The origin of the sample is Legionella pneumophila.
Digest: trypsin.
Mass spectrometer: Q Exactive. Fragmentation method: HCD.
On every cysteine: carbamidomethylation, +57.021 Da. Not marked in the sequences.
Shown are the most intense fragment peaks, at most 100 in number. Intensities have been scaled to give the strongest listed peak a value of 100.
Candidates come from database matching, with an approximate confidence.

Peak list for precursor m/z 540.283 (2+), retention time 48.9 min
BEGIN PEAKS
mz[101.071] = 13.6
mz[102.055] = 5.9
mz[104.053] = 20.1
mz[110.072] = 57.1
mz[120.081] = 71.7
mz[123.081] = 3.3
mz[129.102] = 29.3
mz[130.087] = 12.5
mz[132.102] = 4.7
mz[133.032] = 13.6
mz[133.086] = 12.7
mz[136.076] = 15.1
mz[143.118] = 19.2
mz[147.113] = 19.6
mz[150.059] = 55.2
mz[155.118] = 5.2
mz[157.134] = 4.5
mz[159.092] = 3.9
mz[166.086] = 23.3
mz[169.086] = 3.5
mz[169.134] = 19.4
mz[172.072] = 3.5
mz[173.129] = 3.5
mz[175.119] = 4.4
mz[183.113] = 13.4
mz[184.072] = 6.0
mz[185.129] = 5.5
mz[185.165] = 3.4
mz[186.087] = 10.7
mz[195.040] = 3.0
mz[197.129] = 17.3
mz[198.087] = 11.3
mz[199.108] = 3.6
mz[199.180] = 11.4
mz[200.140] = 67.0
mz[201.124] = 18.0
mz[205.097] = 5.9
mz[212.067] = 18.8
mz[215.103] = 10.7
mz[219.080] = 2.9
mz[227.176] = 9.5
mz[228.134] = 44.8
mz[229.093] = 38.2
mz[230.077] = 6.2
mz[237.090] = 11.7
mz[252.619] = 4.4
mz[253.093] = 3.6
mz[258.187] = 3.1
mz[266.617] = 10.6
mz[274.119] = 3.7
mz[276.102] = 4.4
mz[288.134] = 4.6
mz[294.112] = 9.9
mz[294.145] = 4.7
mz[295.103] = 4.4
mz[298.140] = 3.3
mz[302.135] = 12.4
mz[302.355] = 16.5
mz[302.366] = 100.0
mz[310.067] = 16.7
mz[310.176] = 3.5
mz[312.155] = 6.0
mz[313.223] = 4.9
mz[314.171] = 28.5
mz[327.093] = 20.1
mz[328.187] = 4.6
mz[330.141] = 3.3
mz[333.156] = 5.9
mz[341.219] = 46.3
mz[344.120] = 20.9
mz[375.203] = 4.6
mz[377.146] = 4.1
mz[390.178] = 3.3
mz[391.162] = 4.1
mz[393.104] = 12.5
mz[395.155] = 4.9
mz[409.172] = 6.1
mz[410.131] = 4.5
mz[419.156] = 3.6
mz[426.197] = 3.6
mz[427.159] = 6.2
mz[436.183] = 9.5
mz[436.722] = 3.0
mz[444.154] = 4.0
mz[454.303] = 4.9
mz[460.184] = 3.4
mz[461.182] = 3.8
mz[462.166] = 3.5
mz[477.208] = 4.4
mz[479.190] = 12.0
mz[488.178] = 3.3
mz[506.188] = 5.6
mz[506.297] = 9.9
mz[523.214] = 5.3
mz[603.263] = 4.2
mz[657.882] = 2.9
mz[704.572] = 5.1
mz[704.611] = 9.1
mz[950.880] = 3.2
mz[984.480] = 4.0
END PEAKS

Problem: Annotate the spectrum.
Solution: 150.06: y1, 237.09: y2, 294.11: y3, 479.19: y5, 228.13: b2, 341.22: b3, 454.30: b4, 219.08: y2-H2O, 276.10: y3-H2O, 461.18: y5-H2O, 462.17: y5-NH3, 200.14: a2, 313.22: a3, 330.14: int GQGS, 333.16: int FGQ, 390.18: int FGQG, 101.07: imm. Q, 104.05: imm. M, 120.08: imm. F

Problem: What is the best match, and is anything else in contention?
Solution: NLLIFGQGSM (0.99)

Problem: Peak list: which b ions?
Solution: b2, b3 and b4.